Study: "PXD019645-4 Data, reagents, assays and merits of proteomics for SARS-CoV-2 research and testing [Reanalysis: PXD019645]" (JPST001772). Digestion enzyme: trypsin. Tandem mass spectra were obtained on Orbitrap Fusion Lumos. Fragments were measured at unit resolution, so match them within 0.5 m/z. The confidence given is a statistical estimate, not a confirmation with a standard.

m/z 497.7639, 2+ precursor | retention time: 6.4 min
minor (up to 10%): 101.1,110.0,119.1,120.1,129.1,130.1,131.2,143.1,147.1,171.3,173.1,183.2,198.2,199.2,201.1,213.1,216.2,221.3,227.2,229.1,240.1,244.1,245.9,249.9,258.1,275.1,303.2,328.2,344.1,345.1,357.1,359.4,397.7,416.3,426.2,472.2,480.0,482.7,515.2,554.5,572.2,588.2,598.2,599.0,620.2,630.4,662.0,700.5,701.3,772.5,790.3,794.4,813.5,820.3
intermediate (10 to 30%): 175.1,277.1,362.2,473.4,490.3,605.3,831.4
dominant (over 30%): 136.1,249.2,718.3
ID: YLLDQSQK (99%)
Modifications: none
Monoisotopic mass: 993.5131 Da
Error: +0.1 ppm
Bonds covered: 6 of 7
Neutral mass: 993.513 Da
Order not fixed by the main ion series: Q5-S6
Fragment annotation:
249.2  a2
718.3  y6
605.3  y5
277.1  b2
831.4  y7
490.3  y4
362.2  y3 or a3
129.1  y1-H2O
147.1  y1
472.2  y4-H2O
303.2  y5++
258.1  y2-NH3
416.3  y7++
275.1  y2
344.1  y3-H2O
701.3  y6-NH3
588.2  y5-NH3